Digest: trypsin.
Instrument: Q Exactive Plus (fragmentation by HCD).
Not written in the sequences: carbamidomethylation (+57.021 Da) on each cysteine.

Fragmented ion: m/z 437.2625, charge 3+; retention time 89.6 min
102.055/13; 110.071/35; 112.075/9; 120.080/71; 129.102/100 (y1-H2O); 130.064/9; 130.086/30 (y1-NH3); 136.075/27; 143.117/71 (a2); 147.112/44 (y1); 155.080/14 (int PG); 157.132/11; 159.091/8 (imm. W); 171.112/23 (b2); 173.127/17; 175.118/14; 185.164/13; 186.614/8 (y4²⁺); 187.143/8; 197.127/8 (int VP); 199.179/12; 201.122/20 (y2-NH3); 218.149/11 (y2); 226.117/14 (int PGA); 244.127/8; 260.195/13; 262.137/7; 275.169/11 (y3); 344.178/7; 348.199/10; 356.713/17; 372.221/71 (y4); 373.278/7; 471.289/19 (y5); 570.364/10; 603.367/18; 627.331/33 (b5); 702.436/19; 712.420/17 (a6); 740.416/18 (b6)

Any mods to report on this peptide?
Nope.

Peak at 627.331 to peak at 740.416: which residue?
A difference of 113.085 is observed; it matches leucine or isoleucine (L/I), residue mass 113.084.

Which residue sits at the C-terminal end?
K, that is, lysine.

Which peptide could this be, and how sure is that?
GIRWNIVVPGAK
Conf.: 0.99

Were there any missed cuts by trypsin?
1 skipped, after R3.